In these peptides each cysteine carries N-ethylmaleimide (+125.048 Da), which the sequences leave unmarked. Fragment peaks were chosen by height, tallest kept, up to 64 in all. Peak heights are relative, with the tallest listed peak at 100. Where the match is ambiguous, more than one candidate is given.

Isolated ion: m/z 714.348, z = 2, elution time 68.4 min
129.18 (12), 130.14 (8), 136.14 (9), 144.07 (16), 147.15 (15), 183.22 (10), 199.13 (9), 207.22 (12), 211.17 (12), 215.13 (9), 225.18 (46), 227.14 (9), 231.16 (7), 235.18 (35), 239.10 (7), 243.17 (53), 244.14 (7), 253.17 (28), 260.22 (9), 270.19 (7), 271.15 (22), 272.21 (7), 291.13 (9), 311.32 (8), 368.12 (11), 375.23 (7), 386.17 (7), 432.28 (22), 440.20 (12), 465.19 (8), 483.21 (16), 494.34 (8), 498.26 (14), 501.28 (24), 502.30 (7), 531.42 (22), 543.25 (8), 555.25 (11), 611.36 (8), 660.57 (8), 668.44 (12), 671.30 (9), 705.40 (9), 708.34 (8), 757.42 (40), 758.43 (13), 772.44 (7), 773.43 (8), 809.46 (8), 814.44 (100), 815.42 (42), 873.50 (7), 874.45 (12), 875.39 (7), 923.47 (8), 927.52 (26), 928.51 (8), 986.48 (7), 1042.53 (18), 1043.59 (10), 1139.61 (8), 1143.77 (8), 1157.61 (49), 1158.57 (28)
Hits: {"[Acetyl]-EVDDLGPEVGDIK": 0.35}
Neutral mass: 1426.681 Da
Matched peaks: y1-H2O 129.18, a1 144.07, y1 147.15, a2 243.17, b2-H2O 253.17, y2 260.22, b2 271.15, b3-H2O 368.12, y3 375.23, b3 386.17, y4 432.28, b4-H2O 483.21, b4 501.28, b4 13C 502.30, y5 531.42, b6 671.30, prec-H2O²⁺ 705.40, y7 757.42, y7 13C 758.43, y8 814.44, y8 13C 815.42, y9 927.52, y9 13C 928.51, y10 1042.53, y10 13C 1043.59, y11-H2O 1139.61, y11 1157.61, y11 13C 1158.57

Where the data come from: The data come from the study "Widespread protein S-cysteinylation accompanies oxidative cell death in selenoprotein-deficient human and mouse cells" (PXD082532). Organisms in this study: Homo sapiens and Mus musculus. Experimental condition: extract: in-gel tryptic digest. The sample was digested using trypsin. Spectra were recorded on Orbitrap Fusion Lumos using HCD fragmentation. Fragment tolerance: 0.5 m/z.